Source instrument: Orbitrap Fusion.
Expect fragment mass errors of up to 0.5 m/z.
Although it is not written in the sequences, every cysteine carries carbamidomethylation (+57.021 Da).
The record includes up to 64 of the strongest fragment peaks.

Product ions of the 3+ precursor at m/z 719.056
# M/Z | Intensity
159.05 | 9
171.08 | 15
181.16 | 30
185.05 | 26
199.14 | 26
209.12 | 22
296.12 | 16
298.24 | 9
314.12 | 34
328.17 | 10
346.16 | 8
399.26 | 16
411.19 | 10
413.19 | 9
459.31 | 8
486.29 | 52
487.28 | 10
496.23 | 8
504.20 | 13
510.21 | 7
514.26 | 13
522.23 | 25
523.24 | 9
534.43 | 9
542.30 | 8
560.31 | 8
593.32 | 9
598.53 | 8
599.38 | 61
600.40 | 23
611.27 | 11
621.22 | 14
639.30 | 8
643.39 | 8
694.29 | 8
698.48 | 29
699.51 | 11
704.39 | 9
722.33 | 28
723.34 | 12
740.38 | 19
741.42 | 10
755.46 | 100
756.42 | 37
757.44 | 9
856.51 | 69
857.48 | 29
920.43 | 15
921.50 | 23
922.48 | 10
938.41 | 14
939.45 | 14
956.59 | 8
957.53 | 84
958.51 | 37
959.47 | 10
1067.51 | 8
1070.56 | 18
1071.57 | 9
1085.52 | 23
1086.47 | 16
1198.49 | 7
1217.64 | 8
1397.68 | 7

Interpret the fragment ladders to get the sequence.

The precursor m/z of 719.056 at charge 3+ translates to a neutral mass of 2154.146 Da.

Take water plus a proton (19.018) as the start and read the y series from the C-terminus:
y(n) 185.05: +166.03 = a gap (residues unknown)
y(n) 298.24: +113.19 = L/I
y(n) 399.26: +101.02 = T
y(n) 486.29: +87.03 = S
y(n) 599.38: +113.09 = L/I
y(n) 698.48: +99.10 = V
y(n) 755.46: +56.98 = G
y(n) 856.51: +101.05 = T
y(n) 957.53: +101.02 = T
y(n) 1070.56: +113.03 = L/I
y(n) 1217.64: +147.08 = F
From the final y ion to the full peptide (MH+): 937.51 = a gap (residues unknown)

In the b series, reading runs from the N-terminus and begins at a proton (1.007):
b(n) 639.30: +638.29 = a gap (residues unknown)
b(n) 740.38: +101.08 = T
b(n) 938.41: +198.03 = possibly P + T, or V + V (order not shown)
b(n) 1085.52: +147.11 = F
b(n) 1198.49: +112.97 = L/I

From these steps alone: [gap 638.29]T[gap 198.03]FLTTGVLSTL[gap 166.03]. L = Leu or Ile.

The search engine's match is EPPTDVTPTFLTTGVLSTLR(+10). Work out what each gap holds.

EPPTDV weighs 638.291, for the gap of 638.29.
PT weighs 198.100, for the gap of 198.03.
R(+10) weighs 166.109, for the gap of 166.03.
Peptide mass: 2154.145 Da (calculated).

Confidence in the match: 99%
Ion assignments: 755.46 -> y7; 957.53 -> y9; 856.51 -> y8; 599.38 -> y5; 486.29 -> y4; 958.51 -> y9 isotope; 756.42 -> y7 isotope; 857.48 -> y8 isotope; 698.48 -> y6; 722.33 -> b7-18; 199.14 -> a2; 185.05 -> y1; 522.23 -> b5-18; 1085.52 -> b10; 600.40 -> y5 isotope; 209.12 -> b2-18; 740.38 -> b7; 1070.56 -> y10; 1086.47 -> b10 isotope; 296.12 -> a3; 399.26 -> y3; 920.43 -> b9-18 or b18-18^2+; 621.22 -> b6-18; 938.41 -> b9; 723.34 -> b7-18 isotope; 699.51 -> y6 isotope; 611.27 -> a6; 487.28 -> y4 isotope; 741.42 -> b7 isotope; 534.43 -> b10-18^2+; 523.24 -> b5-18 isotope; 1071.57 -> y10 isotope; 298.24 -> y2; 1217.64 -> y11; 639.30 -> b6; 1067.51 -> b10-18; 1198.49 -> b11